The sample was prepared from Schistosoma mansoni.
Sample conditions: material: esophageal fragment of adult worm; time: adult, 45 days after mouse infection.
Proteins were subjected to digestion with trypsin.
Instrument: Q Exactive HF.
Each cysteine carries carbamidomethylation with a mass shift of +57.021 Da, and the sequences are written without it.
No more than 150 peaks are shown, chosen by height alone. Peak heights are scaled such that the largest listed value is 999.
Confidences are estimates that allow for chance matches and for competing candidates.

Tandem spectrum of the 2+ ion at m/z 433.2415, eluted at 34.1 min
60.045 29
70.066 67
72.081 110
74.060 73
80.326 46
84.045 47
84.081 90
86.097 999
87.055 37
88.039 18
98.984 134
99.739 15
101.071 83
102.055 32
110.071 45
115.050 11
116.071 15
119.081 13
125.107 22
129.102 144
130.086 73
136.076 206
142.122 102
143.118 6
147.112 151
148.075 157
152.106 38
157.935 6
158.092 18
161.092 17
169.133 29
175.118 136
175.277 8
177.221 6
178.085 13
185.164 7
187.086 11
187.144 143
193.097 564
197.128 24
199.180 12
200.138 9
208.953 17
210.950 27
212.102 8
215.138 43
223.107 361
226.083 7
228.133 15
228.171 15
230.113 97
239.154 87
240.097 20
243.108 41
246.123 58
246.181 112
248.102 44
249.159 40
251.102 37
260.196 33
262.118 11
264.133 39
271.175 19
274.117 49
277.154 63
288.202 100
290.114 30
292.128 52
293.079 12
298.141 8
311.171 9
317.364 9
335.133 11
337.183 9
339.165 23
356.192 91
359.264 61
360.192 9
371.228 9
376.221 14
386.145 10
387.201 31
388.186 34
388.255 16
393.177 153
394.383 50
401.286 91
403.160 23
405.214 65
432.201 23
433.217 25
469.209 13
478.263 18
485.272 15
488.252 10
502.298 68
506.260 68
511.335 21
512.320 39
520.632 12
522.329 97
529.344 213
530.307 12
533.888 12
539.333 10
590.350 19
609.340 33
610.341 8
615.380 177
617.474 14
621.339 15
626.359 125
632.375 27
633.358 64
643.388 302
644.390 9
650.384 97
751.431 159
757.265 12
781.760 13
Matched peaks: 147.11 = y1 +K; 260.20 = y2 +I; 388.26 = y3 +Q; 502.30 = y4 +N; 615.38 = y5 +L; 251.10 = b2 +SY; 129.10 = y1-H2O; 130.09 = y1-NH3; 371.23 = y3-NH3; 485.27 = y4-NH3; 60.05 = a1; 223.11 = a2; 356.19 = int LNQ; 84.05 = imm Q-NH3; 84.08 = imm K-NH3; 86.10 = imm L/I; 87.06 = imm N; 101.07 = imm Q; 136.08 = imm Y
Match: SYLNQIK, very strong, 99%
Error: -2.4 ppm
Explained intensity: 35%
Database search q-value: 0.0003
Measured neutral mass: 864.468 Da
Order taken from the database: S1-Y2
Likely interfering peptide: LTQYIVK (2+), giving 215.14 = b2; 246.18 = y2; 359.26 = y3; 506.26 = b4; 522.33 = y4; 650.38 = y5; 751.43 = y6